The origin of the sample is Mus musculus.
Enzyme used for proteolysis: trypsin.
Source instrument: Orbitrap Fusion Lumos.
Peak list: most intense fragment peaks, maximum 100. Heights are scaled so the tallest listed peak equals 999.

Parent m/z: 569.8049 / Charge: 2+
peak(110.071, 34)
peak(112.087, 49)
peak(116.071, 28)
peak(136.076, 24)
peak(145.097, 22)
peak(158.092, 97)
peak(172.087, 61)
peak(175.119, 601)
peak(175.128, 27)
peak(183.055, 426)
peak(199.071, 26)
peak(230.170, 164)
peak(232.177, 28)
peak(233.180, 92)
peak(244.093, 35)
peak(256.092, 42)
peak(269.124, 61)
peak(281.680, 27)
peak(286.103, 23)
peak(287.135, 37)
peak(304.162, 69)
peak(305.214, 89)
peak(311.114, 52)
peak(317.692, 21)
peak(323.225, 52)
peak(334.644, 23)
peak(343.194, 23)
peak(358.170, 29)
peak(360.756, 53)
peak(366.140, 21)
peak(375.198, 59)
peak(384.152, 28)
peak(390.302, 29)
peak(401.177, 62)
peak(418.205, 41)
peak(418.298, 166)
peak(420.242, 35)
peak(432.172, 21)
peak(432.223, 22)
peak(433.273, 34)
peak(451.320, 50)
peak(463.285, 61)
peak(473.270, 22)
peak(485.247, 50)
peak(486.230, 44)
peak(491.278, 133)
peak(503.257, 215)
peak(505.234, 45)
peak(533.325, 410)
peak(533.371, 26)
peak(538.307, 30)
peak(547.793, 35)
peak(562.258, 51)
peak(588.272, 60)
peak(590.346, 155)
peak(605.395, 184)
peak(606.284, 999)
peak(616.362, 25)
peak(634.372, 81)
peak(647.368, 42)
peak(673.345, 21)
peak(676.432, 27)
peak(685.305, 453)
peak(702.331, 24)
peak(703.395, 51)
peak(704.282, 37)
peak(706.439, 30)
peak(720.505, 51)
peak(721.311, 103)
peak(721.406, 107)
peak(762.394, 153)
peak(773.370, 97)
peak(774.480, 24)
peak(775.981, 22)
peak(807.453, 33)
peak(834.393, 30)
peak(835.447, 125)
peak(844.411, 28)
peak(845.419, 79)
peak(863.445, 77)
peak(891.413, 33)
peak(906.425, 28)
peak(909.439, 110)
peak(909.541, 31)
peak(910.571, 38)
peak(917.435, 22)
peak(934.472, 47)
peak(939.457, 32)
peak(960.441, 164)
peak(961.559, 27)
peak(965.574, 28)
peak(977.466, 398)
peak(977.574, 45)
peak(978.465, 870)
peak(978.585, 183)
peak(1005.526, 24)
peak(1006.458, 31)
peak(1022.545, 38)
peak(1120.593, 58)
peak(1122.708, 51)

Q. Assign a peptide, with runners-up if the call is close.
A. (tmtpro)-LDTSNER
Conf.: almost certain

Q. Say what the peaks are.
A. y5 at 606.284, y1 at 175.119, b2 at 533.325, b1 at 418.298, b5 at 835.447, b4 at 721.406, y6 at 721.311, y1-NH3 at 158.092, tag ion at 305.214, b3 at 634.372, y2 at 304.162, y3-NH3 at 401.177, y5-H2O at 588.272, b4-H2O at 703.395, Imm-R-NH3 at 112.087, y4 at 505.234, y3 at 418.205, y6-NH3 at 704.282, y2-NH3 at 287.135, a5 at 807.453, a1 at 390.302, b3-H2O at 616.362, internal-TSNE at 432.172

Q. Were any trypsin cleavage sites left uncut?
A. Zero.

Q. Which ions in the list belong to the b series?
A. b1, b2, b3, b4 and b5.